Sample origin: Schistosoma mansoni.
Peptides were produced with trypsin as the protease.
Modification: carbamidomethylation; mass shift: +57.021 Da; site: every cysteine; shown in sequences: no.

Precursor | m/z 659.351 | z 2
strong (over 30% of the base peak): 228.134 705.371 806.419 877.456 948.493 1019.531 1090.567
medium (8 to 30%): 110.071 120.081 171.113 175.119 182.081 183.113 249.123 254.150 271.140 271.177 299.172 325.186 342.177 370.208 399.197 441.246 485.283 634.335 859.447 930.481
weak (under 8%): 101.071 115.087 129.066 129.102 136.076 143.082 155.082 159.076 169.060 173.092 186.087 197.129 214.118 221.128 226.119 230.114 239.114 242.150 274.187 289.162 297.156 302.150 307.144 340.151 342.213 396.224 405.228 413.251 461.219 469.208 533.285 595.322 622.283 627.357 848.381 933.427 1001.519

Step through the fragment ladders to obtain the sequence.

Precursor neutral mass is 1316.687 Da (m/z 659.351, charge state 2+).

y fragments, read from the C-terminus, starting with one water and one proton (19.018):
y1 175.119: +156.101 = R
y2 274.187: +99.068 = V
y3 405.228: +131.041 = M
y4 533.285: +128.057 = Q
y5 634.335: +101.050 = T
y6 705.371: +71.036 = A
y7 806.419: +101.048 = T
y8 877.456: +71.037 = A
y9 948.493: +71.037 = A
y10 1019.531: +71.038 = A
y11 1090.567: +71.036 = A
Final y -> MH+: 227.13 = a gap that fits A + R, or L/I + N, or Q + V (order open)

The b ladder begins at 1.007 (a proton) and is read from the N-terminus:
b ion 129.066: +128.059 = a gap that fits Q, or A + G (order open)
b ion 228.134: +99.068 = V
b ion 299.172: +71.038 = A
b ion 370.208: +71.036 = A
b ion 441.246: +71.038 = A

These singly charged ions give only part of the sequence: <128.059>VAAAATATQMVR.

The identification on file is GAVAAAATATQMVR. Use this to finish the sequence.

- GA: calculated 128.059, observed 128.059
Total: 1316.687 Da calculated, 1316.687 Da from the precursor.

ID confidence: 0.99
Ions assigned:
948.493	y(9)
877.456	y(8)
806.419	y(7)
1019.531	y(10)
1090.567	y(11)
705.371	y(6)
228.134	b(3)
634.335	y(5)
299.172	b(4)
175.119	y(1)
370.208	b(5)
859.447	y(8)-H2O
930.481	y(9)-H2O
171.113	int. AV
441.246	b(6)
271.177	a(4)
143.082	int. AA
342.213	a(5)
405.228	y(3)
155.082	int. AT-H2O
173.092	int. AT
413.251	a(6)
214.118	int. AAA
533.285	y(4)
242.150	int. AVA
129.066	b(2)
1001.519	y(10)-H2O
595.322	y(12)++
274.187	y(2)
115.087	int. AA-CO
230.114	int. TQ
101.071	a(2)